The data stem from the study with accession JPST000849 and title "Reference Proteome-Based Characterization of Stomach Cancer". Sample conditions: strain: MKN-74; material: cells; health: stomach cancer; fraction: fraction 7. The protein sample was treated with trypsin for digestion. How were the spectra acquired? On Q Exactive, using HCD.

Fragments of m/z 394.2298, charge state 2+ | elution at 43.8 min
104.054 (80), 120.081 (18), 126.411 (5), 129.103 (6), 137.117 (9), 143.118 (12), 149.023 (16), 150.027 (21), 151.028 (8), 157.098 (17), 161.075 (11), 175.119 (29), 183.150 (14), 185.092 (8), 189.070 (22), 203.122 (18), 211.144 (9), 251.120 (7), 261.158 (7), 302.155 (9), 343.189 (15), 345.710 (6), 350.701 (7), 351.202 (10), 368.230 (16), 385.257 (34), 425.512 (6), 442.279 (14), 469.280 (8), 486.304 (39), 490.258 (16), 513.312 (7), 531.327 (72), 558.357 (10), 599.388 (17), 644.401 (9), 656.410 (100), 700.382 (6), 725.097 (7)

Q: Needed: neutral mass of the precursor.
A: It comes to 786.445 Da, via (m/z − 1.00728) × 2.

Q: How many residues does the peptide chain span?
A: 7 amino acid residues.

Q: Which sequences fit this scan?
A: MGITPLR (fairly confident); MGLTPLR (doubtful)

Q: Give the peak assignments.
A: 104.054 immonium M; 161.075 a(2); 175.119 y(1); 183.150 internal PL-CO; 189.070 b(2); 211.144 internal PL; 302.155 b(3); 368.230 y(3)-NH3; 385.257 y(3); 469.280 y(4)-NH3; 486.304 y(4); 599.388 y(5); 656.410 y(6)

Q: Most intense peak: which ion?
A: The ion y(6) gives the peak at m/z 656.410; it corresponds to the last 6 residues (GITPLR), charge 1+.